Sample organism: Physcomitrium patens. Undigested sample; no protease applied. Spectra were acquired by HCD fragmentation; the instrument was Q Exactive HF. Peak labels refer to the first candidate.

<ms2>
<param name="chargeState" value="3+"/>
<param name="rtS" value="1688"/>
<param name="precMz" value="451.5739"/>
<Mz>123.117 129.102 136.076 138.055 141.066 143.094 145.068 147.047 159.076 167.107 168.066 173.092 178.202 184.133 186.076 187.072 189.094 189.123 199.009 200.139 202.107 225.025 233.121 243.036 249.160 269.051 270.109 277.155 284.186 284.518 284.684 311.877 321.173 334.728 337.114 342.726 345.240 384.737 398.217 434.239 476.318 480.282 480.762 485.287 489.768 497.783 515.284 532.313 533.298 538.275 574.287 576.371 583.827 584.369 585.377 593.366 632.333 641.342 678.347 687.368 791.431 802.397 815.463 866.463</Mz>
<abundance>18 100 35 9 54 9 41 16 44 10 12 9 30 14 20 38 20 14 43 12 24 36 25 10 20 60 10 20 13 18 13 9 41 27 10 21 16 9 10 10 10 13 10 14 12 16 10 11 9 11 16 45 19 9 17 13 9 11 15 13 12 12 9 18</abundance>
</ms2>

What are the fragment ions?
y2 +LG at 189.123, y4 +KY at 480.282, y5 +L at 593.366, y8 +SAD at 866.463, y9++ +K at 497.783, y10++ +A at 533.298, y11++ +T at 583.827, y12++ +D at 641.342, b2 +AD at 187.072, b6 at 574.287, y12-H2O++ at 632.333, b3-H2O at 270.109, a2 at 159.076, Imm-Y at 136.076

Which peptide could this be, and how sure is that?
ADTAKSADLKYLG, confident

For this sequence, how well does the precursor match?
Calculated m/z: 451.5734; error: +1.1 ppm.